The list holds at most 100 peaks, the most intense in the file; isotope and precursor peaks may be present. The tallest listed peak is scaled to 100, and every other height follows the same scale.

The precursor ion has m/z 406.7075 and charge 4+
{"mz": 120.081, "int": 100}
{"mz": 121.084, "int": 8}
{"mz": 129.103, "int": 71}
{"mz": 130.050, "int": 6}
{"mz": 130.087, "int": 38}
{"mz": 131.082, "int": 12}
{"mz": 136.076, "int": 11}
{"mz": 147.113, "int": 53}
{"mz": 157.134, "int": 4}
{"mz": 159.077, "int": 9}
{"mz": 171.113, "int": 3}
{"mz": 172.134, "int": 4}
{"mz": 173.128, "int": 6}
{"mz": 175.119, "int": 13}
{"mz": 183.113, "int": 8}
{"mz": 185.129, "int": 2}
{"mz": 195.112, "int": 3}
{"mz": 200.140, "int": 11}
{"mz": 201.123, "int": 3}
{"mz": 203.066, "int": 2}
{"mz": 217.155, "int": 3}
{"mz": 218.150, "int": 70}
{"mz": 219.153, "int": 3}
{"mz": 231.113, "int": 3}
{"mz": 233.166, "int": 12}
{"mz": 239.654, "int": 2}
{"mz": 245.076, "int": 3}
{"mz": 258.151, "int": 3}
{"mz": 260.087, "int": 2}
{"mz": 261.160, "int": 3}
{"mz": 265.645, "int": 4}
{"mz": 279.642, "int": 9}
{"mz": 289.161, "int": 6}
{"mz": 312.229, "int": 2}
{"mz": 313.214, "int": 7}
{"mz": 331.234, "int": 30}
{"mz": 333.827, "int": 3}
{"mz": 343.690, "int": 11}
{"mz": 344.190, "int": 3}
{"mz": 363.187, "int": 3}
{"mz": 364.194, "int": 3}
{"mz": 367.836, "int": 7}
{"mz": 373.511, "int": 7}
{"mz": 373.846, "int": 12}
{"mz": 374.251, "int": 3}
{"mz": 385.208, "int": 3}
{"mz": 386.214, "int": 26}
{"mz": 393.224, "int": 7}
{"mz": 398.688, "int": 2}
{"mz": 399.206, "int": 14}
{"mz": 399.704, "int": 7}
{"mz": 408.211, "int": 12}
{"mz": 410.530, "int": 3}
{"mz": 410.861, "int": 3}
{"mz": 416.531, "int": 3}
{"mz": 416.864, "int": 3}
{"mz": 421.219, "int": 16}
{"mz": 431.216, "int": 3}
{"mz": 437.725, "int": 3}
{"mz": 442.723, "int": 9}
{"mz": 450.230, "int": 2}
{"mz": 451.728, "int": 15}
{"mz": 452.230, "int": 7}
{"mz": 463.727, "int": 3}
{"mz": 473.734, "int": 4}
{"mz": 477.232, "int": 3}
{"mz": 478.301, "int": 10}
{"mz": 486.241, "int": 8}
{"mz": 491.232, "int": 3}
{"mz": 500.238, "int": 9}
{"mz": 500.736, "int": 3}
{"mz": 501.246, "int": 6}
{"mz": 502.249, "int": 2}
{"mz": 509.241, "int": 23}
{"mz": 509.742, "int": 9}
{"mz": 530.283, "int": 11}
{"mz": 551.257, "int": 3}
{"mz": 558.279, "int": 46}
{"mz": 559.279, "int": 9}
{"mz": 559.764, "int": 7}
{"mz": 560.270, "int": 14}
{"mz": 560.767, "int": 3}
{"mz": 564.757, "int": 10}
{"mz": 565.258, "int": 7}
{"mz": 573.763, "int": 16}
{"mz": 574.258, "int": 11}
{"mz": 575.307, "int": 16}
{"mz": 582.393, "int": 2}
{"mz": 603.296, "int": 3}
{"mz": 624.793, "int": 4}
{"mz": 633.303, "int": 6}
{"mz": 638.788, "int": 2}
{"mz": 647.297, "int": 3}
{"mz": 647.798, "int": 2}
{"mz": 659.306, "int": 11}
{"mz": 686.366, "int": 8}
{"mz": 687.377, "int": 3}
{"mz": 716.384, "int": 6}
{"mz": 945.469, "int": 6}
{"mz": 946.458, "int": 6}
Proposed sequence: RTYHKESDEFIAK
Certainty: very strong, 99%
Mass error: -2.7 ppm | Explained intensity: 67% | Order taken from the database: R1-Y3, E6-S7
Peak annotations:
imm(F)	120.081
imm(F) isotope	121.084
y1-H2O+	129.103
y1-NH3+	130.087
imm(Y)	136.076
y1+	147.113
IA-CO internal	157.134
IA internal	185.129
y2-H2O+	200.140
y2-NH3+	201.123
SD internal	203.066
y2+	218.150
y2+ isotope	219.153
FI-CO internal	233.166
y4++	239.654
DE internal	245.076
FI internal	261.160
b4++	279.642
y3+	331.234
b5++	343.690
b5++ isotope	344.190
a3+	393.224
b6-H2O++	399.206
b6-H2O++ isotope	399.704
b3+	421.219
b7-H2O++	442.723
b7++	451.728
b7++ isotope	452.230
y4+	478.301
b8-H2O++	500.238
b8-H2O++ isotope	500.736
b8++	509.241
b8++ isotope	509.742
a4+	530.283
b4+	558.279
b4+ isotope	559.279
b9-H2O++	564.757
b9-H2O++ isotope	565.258
b9++	573.763
b10-NH3++	638.788
b10++	647.297
b10++ isotope	647.798

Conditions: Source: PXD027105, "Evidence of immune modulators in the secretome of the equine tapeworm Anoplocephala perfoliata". Proteins were digested with trypsin. MS/MS acquired on Q Exactive HF.